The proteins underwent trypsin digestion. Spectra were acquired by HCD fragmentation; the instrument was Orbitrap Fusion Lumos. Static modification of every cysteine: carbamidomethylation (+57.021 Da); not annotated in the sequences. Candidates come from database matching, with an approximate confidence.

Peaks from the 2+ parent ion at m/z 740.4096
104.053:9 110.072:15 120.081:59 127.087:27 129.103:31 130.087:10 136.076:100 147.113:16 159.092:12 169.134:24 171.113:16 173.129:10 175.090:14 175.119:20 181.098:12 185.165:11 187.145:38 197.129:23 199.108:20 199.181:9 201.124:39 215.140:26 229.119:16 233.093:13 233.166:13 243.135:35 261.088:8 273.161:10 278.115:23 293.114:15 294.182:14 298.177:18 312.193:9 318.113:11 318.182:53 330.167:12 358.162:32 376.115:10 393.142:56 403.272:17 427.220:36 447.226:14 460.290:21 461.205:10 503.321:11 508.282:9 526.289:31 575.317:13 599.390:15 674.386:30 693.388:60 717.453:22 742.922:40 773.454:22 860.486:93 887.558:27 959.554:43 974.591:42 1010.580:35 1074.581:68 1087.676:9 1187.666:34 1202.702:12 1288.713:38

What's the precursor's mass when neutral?
In daltons, 1478.805, from (m/z − 1.00728) × 2.

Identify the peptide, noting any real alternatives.
YNDLSGITLSGLVK
Certainty: 0.99

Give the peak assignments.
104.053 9 n/a
110.072 15 n/a
120.081 59 n/a
127.087 27 n/a
129.103 31 y1-18
130.087 10 y1-17
136.076 100 Imm-Y
147.113 16 y1
159.092 12 n/a
169.134 24 n/a
171.113 16 n/a
173.129 10 n/a
175.090 14 n/a
175.119 20 n/a
181.098 12 n/a
185.165 11 n/a
187.145 38 n/a
197.129 23 n/a
199.108 20 n/a
199.181 9 n/a
201.124 39 n/a
215.140 26 n/a
229.119 16 n/a
233.093 13 n/a
233.166 13 n/a
243.135 35 n/a
261.088 8 b2-17
273.161 10 n/a
278.115 23 b2
293.114 15 n/a
294.182 14 n/a
298.177 18 n/a
312.193 9 n/a
318.113 11 n/a
318.182 53 n/a
330.167 12 n/a
358.162 32 n/a
376.115 10 b3-17
393.142 56 b3
403.272 17 n/a
427.220 36 n/a
447.226 14 n/a
460.290 21 n/a
461.205 10 n/a
503.321 11 y5
508.282 9 n/a
526.289 31 n/a
575.317 13 n/a
599.390 15 n/a
674.386 30 n/a
693.388 60 n/a
717.453 22 y7
742.922 40 n/a
773.454 22 n/a
860.486 93 n/a
887.558 27 y9
959.554 43 n/a
974.591 42 y10
1010.580 35 n/a
1074.581 68 n/a
1087.676 9 y11
1187.666 34 n/a
1202.702 12 y12
1288.713 38 n/a